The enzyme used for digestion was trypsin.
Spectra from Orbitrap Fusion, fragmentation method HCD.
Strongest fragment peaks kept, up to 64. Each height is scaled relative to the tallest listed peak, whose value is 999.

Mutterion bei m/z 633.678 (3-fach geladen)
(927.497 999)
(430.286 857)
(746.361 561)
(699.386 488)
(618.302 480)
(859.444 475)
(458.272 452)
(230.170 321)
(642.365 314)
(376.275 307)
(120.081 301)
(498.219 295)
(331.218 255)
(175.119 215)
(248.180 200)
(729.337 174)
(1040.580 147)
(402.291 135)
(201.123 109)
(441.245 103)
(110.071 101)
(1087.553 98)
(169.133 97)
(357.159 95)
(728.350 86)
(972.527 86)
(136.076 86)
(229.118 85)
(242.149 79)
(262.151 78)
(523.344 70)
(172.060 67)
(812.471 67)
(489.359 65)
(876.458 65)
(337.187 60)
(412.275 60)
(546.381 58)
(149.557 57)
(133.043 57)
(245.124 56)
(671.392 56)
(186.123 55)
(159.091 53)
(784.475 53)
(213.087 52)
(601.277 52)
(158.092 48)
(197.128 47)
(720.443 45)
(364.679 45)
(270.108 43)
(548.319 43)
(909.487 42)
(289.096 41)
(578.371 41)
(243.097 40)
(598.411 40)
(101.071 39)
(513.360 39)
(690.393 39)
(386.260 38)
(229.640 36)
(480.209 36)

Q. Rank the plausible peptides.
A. [TMT6plex]-TVPN[Deamidated]GLDILQC[Carbamidomethyl]PVSR
Probability: 95%

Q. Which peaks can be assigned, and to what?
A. 101.071 (imm. Q), 133.043 (imm. C(cam)), 158.092 (y1-NH3), 169.133 (int VP-CO), 175.119 (y1), 197.128 (int VP), 201.123 (int LD-CO), 213.087 (int PN[Deamidated]), 229.118 (int LD), 229.640 (y4++), 230.170 (cleaved tag), 242.149 (int LQ), 245.124 (y2-NH3), 262.151 (y2), 270.108 (int PN[Deamidated]G), 289.096 (int QC[Carbamidomethyl]), 331.218 (b1), 357.159 (int C[Carbamidomethyl]PV), 364.679 (y6-H2O++), 402.291 (a2), 412.275 (b2-H2O), 430.286 (b2), 441.245 (y4-NH3), 458.272 (y4), 498.219 (int PN[Deamidated]GLD), 601.277 (y5-NH3), 618.302 (y5), 642.365 (b4), 671.392 (a5), 699.386 (b5), 728.350 (y6-H2O), 729.337 (y6-NH3), 746.361 (y6), 784.475 (a6), 812.471 (b6), 859.444 (y7), 909.487 (b7-H2O), 927.497 (b7), 972.527 (y8), 1040.580 (b8), 1087.553 (y9)

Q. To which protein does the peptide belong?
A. Glycogen debranching enzyme (A0A8D2C351), residues 1176 to 1190 (shared; other genes: 33).

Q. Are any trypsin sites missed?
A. No site was missed.

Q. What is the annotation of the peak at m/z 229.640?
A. The signal at m/z 229.640 is annotated y4++: the last 4 residues (PVSR), charge 2+.